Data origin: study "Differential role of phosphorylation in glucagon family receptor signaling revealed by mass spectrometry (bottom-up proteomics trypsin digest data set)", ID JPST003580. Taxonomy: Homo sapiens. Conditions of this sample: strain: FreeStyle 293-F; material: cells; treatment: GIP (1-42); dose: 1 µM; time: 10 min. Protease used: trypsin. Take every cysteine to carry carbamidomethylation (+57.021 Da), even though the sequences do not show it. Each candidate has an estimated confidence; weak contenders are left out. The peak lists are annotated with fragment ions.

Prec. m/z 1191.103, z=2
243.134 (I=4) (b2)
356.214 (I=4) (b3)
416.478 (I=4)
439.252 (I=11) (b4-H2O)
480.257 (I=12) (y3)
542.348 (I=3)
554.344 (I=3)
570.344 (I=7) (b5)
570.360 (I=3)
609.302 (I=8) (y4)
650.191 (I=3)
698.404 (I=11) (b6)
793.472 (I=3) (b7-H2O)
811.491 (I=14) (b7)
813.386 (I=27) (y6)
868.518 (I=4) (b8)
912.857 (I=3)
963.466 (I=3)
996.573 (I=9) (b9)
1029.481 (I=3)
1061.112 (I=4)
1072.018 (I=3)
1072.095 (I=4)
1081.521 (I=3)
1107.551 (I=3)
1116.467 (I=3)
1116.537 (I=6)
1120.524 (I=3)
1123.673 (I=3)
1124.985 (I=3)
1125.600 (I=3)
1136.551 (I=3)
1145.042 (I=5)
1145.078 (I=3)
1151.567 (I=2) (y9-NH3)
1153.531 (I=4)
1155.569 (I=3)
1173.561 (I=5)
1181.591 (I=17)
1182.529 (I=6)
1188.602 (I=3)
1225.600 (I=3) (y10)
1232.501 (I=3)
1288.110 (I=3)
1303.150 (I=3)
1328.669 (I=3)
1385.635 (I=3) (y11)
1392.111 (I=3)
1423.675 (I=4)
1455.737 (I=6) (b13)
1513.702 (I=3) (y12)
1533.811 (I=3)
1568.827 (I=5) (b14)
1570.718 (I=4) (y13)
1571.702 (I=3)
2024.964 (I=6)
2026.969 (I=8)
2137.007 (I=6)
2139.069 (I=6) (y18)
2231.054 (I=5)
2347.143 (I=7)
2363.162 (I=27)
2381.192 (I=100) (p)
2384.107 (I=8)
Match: EIITLQLGQCGNQIGFEFWK
Confidence: 99%
Modifications: only the fixed ones
Molecular formula: C109H165N27O31S
Theoretical neutral mass: 2380.1886 Da
Explained intensity: 55%
Bond coverage: 12 of 19
Observed mass: 2380.191 Da